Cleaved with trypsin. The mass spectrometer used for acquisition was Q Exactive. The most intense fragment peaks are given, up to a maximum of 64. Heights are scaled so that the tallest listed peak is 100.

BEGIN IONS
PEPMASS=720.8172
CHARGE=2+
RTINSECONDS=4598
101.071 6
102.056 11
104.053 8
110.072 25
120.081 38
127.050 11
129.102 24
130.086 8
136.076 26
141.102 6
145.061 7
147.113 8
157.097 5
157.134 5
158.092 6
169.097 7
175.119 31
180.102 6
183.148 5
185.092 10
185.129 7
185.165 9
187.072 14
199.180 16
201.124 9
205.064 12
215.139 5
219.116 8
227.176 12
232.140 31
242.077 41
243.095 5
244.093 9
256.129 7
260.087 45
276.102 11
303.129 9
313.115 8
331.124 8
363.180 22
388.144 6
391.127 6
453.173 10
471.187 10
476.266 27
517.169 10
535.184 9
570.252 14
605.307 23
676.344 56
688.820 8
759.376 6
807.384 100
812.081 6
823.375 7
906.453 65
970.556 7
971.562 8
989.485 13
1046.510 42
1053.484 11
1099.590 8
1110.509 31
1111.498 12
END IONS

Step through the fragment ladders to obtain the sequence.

Precursor at m/z 720.8172 and 2+, hence neutral mass 1439.620 Da.

y ladder as read from the C-terminus, with water plus a proton (19.018) as the base:
y1 175.119: +156.101 = R
y2 232.140: +57.021 = G
y3 363.180: +131.040 = M
y4 476.266: +113.086 = L/I
y5 605.307: +129.041 = E
y6 676.344: +71.037 = A
y7 807.384: +131.040 = M
y8 906.453: +99.069 = V
y9 1053.484: +147.031 = M(+15.99)
y10 1110.509: +57.025 = G
The whole peptide (MH+) lies 330.12 above the last y ion, matching a stretch that the mass alone does not identify

b series, read from the N-terminus, beginning at a proton (1.007):
b2 145.061: +144.054 = a mass that would fit G + S
b3 260.087: +115.026 = D
b4 331.124: +71.037 = A
b5 388.144: +57.020 = G
b6 535.184: +147.040 = M(+15.99)

The steps fix <144.054>DAGM[Oxidation]VMAELMGR, where a mass stands for residues that they leave open. L stands for leucine or isoleucine, which have the same mass.

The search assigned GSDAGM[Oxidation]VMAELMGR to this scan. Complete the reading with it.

Gap 144.054 -> GS (144.053)
Total: 1439.621 Da calculated, 1439.620 Da from the precursor.

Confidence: almost certain, 99%
Annotation:
m/z 807.384: y7
m/z 906.453: y8
m/z 676.344: y6
m/z 260.087: b3
m/z 1046.510: y10-CH4SO
m/z 242.077: b3-H2O
m/z 232.140: y2
m/z 175.119: y1
m/z 1110.509: y10
m/z 476.266: y4
m/z 605.307: y5
m/z 363.180: y3
m/z 187.072: internal DA
m/z 570.252: b7-CH4SO
m/z 989.485: y9-CH4SO
m/z 205.064: internal GM[Oxidation]
m/z 102.056: imm E
m/z 127.050: b2-H2O
m/z 276.102: internal AGM[Oxidation]
m/z 1053.484: y9
m/z 517.169: b6-H2O
m/z 303.129: a4
m/z 244.093: internal DAG
m/z 535.184: b6
m/z 104.053: imm M
m/z 331.124: b4
m/z 313.115: b4-H2O
m/z 688.820: precursor-CH4SO++
m/z 145.061: b2
m/z 158.092: y1-NH3
m/z 388.144: b5
m/z 391.127: internal DAGM[Oxidation]